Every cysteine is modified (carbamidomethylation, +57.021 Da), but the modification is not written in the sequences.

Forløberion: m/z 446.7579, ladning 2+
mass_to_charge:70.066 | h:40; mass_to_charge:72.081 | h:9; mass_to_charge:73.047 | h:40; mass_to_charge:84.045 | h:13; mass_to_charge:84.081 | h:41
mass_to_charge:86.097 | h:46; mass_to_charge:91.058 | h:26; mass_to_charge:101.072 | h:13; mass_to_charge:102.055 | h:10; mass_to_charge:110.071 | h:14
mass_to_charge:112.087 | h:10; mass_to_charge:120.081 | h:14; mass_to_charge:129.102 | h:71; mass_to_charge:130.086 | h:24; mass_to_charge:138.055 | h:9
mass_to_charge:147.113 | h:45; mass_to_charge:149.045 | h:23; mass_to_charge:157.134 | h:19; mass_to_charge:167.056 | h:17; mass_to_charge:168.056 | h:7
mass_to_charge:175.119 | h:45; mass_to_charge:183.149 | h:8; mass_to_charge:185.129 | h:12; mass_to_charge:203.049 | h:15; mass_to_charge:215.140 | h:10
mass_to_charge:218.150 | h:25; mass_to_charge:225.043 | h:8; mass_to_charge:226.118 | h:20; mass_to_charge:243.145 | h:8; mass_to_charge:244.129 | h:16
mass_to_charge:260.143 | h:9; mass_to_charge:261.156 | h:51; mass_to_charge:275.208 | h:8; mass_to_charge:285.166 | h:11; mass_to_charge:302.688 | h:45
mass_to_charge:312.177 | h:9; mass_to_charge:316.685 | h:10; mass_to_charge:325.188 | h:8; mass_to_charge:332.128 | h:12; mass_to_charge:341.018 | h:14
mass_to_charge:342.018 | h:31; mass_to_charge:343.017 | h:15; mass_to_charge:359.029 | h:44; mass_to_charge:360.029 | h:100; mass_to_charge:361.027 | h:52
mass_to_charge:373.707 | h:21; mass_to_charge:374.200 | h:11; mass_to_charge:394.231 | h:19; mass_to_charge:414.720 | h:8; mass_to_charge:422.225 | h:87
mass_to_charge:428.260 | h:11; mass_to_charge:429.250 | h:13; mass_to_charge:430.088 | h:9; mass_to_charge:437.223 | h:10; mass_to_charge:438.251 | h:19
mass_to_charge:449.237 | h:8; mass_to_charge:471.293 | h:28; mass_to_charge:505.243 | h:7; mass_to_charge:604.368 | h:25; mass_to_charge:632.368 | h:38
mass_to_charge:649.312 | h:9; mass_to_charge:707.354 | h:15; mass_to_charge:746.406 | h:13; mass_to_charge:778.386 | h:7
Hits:
  RQHPLNK, 95%
Mods: none | Backbone bonds with an ion: 5 of 6 | Source protein: ZZ-type zinc finger-containing protein 3 (ZZZ3, Q8IYH5) | Position in protein: 732-738 | Organism: Homo sapiens
Fragment annotation:
- 70.066: immonium P
- 84.045: immonium Q-17
- 84.081: immonium K-17
- 86.097: immonium L/I
- 101.072: immonium Q
- 110.071: immonium H
- 112.087: immonium R-17
- 129.102: y(1)-18
- 130.086: y(1)-17
- 147.113: y(1)
- 243.145: y(2)-18
- 244.129: y(2)-17
- 260.143: b(4)^2
- 261.156: y(2)
- 285.166: b(2)
- 316.685: b(5)^2
- 325.188: int(PLN)
- 373.707: b(6)^2
- 394.231: a(3)
- 422.225: b(3)
- 471.293: y(4)
- 604.368: a(5)
- 632.368: b(5)
- 746.406: b(6)

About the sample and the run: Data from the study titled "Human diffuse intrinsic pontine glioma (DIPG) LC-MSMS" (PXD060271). organism=Homo sapiens. The protease here was trypsin. Setup: Q Exactive HF, HCD.